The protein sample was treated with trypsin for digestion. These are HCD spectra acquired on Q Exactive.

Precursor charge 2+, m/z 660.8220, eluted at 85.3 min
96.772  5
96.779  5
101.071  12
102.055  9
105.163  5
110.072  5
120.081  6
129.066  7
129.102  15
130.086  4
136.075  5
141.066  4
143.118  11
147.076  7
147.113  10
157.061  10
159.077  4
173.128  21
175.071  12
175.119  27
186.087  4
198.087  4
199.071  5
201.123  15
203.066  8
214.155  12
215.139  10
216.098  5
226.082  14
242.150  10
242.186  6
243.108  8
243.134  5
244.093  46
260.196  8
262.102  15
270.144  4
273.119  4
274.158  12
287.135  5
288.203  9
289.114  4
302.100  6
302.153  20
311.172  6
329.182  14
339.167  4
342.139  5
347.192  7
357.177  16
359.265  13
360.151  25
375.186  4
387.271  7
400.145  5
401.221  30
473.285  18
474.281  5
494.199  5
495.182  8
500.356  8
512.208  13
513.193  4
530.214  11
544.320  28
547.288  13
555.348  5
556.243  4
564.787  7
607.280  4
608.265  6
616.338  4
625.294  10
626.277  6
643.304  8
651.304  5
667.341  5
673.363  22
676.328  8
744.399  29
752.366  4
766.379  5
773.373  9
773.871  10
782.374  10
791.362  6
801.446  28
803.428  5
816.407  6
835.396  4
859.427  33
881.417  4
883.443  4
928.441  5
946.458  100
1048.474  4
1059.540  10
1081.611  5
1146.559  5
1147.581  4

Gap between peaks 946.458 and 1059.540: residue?
The peaks are 113.082 apart, matching leucine or isoleucine (L/I) with residue mass 113.084.

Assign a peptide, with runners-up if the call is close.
{"SSSISDAEAGQIR": "99%"}

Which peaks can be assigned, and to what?
175.12 (y1); 288.20 (y2); 473.29 (y4); 544.32 (y5); 673.36 (y6); 744.40 (y7); 859.43 (y8); 946.46 (y9); 1059.54 (y10); 175.07 (b2); 262.10 (b3); 375.19 (b4); 928.44 (y9-H2O); 564.79 (y11-H2O++); 157.06 (b2-H2O); 244.09 (b3-H2O); 357.18 (b4-H2O); 147.08 (a2); 347.19 (a4); 101.07 (immonium Q); 102.06 (immonium E)

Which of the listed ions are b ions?
b2, b3 and b4.

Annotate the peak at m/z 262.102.
You are looking at b3 at m/z 262.102, which corresponds to the first 3 residues (SSS), charge 1+.